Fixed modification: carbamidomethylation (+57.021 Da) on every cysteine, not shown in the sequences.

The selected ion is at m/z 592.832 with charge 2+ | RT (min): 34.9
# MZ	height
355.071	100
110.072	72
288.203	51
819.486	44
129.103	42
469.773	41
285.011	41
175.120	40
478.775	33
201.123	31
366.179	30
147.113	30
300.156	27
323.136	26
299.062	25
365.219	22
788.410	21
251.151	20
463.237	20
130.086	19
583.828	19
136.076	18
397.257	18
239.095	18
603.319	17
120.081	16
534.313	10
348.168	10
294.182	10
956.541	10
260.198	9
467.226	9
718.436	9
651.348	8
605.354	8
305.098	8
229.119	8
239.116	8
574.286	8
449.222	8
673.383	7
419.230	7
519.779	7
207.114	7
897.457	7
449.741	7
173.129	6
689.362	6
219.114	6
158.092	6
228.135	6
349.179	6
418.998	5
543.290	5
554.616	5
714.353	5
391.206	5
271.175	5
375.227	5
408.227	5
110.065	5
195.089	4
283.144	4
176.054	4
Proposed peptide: DIHTLAHHLK, 99%
Mods: none; Molecular formula: C53H85N17O14; Monoisotopic mass: 1183.6462 Da; Cleavages seen: 8 of 9; Organism: Homo sapiens; Measured neutral mass: 1183.649 Da
What each peak is: 147.113 y1 +K, 260.198 y2 +L, 397.257 y3 +H, 534.313 y4 +H, 605.354 y5 +A, 718.436 y6 +L, 819.486 y7 +T, 956.541 y8 +H, 478.775 y8 2+, 229.119 b2 +DI, 366.179 b3 +H, 467.226 b4 +T, 651.348 b6 +LA, 788.410 b7 +H, 463.237 b8 2+ +H, 519.779 b9 2+ +L, 129.103 y1-H2O, 130.086 y1-NH3, 469.773 y8-H2O 2+, 348.168 b3-H2O, 201.123 a2, 583.828 precursor-H2O 2+, 239.116 int HT, 251.151 int IH, 110.072 imm H

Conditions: Sample organism: Homo sapiens. The method of fragmentation was HCD.